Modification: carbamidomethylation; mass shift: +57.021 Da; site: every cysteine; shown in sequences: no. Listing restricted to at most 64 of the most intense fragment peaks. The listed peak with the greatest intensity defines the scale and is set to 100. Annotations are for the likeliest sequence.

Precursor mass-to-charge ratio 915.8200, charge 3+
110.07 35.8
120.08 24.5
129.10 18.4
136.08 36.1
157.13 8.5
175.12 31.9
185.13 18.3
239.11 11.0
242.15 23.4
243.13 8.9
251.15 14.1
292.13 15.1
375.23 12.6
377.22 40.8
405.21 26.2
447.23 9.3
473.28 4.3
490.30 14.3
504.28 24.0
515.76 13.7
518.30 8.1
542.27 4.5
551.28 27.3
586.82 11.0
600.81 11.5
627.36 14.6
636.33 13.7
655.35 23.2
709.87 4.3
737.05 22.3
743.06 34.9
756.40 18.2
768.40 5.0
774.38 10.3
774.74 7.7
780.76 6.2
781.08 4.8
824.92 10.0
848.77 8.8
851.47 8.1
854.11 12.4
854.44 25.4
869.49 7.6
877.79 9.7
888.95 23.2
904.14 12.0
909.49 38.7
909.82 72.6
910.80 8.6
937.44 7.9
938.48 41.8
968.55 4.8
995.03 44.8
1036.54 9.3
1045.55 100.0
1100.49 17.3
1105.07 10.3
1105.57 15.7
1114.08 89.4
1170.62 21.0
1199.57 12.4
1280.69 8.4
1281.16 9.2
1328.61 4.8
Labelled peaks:
175.12,y1
375.23,y3
504.28,y4
824.92,y14²⁺
888.95,y15²⁺
938.48,y16²⁺
995.03,y17²⁺
1045.55,y18²⁺
1114.08,y19²⁺
1170.62,y20²⁺
854.11,y22³⁺
877.79,y23³⁺
185.13,b2
242.15,b3
405.21,b4
518.30,b5
655.35,b6
756.40,b7
869.49,b8
968.55,b9
1036.54,y18-H2O²⁺
1105.07,y19-H2O²⁺
1105.57,y19-NH3²⁺
851.47,b8-H2O
157.13,a2
377.22,a4
490.30,a5
627.36,a6
909.49,precursor-H2O³⁺
909.82,precursor-NH3³⁺
239.11,HT internal
251.15,LH internal
292.13,AGY internal
110.07,H immonium
136.08,Y immonium
854.44,y22³⁺ isotope
Suggested sequence: LAGYLHTLVQNLVNNGYVRDETVR selected as M+1
Confidence: fairly confident
Calculated monoisotopic mass: 2743.4406 Da
Explained intensity: 73%
Cleavages seen: 13 of 23
Taxon: Homo sapiens

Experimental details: Taxon: Homo sapiens. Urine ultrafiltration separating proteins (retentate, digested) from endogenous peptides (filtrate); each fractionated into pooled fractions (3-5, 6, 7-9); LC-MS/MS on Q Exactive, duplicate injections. Sample details: material: urine; clinical group: healthy; extract: protein fraction (ultrafiltration retentate, digested); fraction: fraction 7-9; method: LC-MS/MS, Q Exactive. The technique used to fragment the peptides was HCD.